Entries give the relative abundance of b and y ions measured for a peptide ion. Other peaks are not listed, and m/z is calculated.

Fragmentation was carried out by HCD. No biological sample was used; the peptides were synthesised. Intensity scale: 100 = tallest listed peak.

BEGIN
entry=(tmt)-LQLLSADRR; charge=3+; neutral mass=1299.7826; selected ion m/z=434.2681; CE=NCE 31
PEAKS
- 166.114 / 100.0 [y2++]
- 175.119 / 41.0 [y1+]
- 223.627 / 3.0 [y3++]
- 259.146 / 5.0 [y4++]
- 302.662 / 10.0 [y5++]
- 331.220 / 13.0 [y2+]
- 343.254 / 14.0 [b1+]
- 359.204 / 6.0 [y6++]
- 415.746 / 3.0 [y7++]
- 446.247 / 2.0 [y3+]
- 471.313 / 81.0 [b2+]
- 479.775 / 10.0 [y8++]
- 517.284 / 4.0 [y4+]
- 563.843 / 14.0 [b8++]
- 584.397 / 76.0 [b3+]
- 604.316 / 16.0 [y5+]
- 697.481 / 12.0 [b4+]
- 717.400 / 4.0 [y6+]
- 784.513 / 5.0 [b5+]
- 830.484 / 1.0 [y7+]
- 855.550 / 2.0 [b6+]
- 970.577 / 33.0 [b7+]
END

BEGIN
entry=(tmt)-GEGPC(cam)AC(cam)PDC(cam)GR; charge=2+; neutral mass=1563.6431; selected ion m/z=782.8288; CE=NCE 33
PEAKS
- 175.119 / 7.0 [y1+]
- 232.140 / 3.0 [y2+]
- 287.192 / 7.0 [b1+]
- 392.171 / 100.0 [y3+]
- 416.234 / 26.0 [b2+]
- 473.256 / 10.0 [b3+]
- 507.198 / 2.0 [y4+]
- 546.705 / 1.0 [y9++]
- 604.251 / 12.0 [y5+]
- 730.339 / 7.0 [b5+]
- 764.281 / 6.0 [y6+]
- 801.376 / 13.0 [b6+]
- 835.319 / 3.0 [y7+]
- 961.407 / 22.0 [b7+]
- 1092.402 / 5.0 [y9+]
- 1149.423 / 13.0 [y10+]
- 1173.487 / 32.0 [b9+]
- 1278.466 / 2.0 [y11+]
- 1390.539 / 2.0 [b11+]
END

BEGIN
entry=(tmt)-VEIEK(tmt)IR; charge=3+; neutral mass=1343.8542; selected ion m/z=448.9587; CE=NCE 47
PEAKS
- 175.119 / 100.0 [y1+]
- 288.203 / 10.0 [y2+]
- 323.234 / 6.0 [y3++]
- 329.239 / 44.0 [b1+]
- 387.755 / 3.0 [y4++]
- 444.297 / 4.0 [y5++]
- 458.281 / 84.0 [b2+]
- 508.819 / 4.0 [y6++]
- 529.337 / 7.0 [b5++]
- 571.365 / 20.0 [b3+]
- 645.461 / 3.0 [y3+]
- 700.408 / 20.0 [b4+]
- 774.503 / 3.0 [y4+]
- 887.588 / 2.0 [y5+]
- 1016.630 / 4.0 [y6+]
END